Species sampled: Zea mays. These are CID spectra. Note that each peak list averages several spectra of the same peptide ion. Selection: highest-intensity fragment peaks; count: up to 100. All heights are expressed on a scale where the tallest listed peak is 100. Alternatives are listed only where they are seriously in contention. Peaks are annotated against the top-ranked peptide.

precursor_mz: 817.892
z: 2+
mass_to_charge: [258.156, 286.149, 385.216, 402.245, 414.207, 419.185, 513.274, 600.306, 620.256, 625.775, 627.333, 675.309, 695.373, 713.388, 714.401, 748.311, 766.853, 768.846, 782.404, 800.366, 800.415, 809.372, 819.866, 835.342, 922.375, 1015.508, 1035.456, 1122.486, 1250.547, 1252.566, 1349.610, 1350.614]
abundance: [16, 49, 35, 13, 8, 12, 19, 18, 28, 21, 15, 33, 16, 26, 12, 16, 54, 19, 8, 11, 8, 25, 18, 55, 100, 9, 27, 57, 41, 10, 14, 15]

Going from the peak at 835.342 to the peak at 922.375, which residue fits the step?
It works out to 87.033, which fits serine (S) (residue mass 87.032).

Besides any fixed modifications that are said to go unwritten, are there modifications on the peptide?
No modification to report.

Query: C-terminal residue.
Arginine, R.

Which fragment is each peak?
419.185,y3 +DER
620.256,y5 +SN
748.311,y6 +Q
835.342,y7 +S
922.375,y8 +S
1035.456,y9 +L
1122.486,y10 +S
1250.547,y11 +Q
625.775,y11^2+
1349.610,y12 +V
675.309,y12^2+
286.149,b2 +VW
385.216,b3 +V
513.274,b4 +Q
600.306,b5 +S
713.388,b6 +L
800.415,b7 +S
1015.508,b9 +SQ
695.373,b6-H2O
782.404,b7-H2O
258.156,a2
809.372,precursor-NH3^2+
414.207,WVQ internal
714.401,b6 M+1
1350.614,y12 M+1

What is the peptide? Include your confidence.
VWVQSLSSQSNDER (confidence 0.99)

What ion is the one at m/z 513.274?
Ion b4 is the peak at m/z 513.274: the first 4 residues (VWVQ), charge 1+.

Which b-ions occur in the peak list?
b2, b3, b4, b5, b6, b7 and b9.

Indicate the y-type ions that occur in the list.
y3, y5, y6, y7, y8, y9, y10, y11 and y12.